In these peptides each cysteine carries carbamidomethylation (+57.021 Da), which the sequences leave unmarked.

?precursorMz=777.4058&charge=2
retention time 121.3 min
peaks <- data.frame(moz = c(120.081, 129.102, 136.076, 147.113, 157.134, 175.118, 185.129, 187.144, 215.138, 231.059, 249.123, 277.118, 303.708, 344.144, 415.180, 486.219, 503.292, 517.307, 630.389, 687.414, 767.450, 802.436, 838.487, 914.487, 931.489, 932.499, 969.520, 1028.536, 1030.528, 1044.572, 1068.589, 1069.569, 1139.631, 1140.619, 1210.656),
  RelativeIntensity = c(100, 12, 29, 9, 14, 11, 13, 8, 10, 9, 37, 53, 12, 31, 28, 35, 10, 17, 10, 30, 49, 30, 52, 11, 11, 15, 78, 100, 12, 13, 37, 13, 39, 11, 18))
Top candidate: DDLAAVMAHLAASLR [0.99]
PTMs: none
Elemental formula: C66H112N20O21S
Mass error: -3.9 ppm
Backbone bonds with an ion: 10 of 14
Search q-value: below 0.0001
Protein's organism: Streptococcus mutans
Precursor neutral mass: 1552.797 Da
Residues the ladder does not order: A11-L14
Identified fragments: int. LA-CO = 157.134, y1 = 175.118, int. LA = 185.129, b2 = 231.059, b3 = 344.144, b4 = 415.180, b5 = 486.219, y5 = 517.307, y6 = 630.389, y7 = 767.450, y8 = 838.487, y9 = 969.520, y10 = 1068.589, y11 = 1139.631, y12 = 1210.656

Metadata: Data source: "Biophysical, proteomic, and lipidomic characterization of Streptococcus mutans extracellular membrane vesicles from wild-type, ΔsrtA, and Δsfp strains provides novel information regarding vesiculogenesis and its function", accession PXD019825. Organism of origin: Streptococcus mutans serotype C. Bligh and Dyer protein extraction, trypsin/Lys-C digestion, nanoLC on C18 with a 260 min gradient, Q Exactive HF Orbitrap, label-free, data-dependent acquisition. Experimental condition: material: cytoplasmic membrane; medium: Terleckyj defined medium; genotype: sfp deletion. Digest: trypsin. Recorded on Q Exactive HF.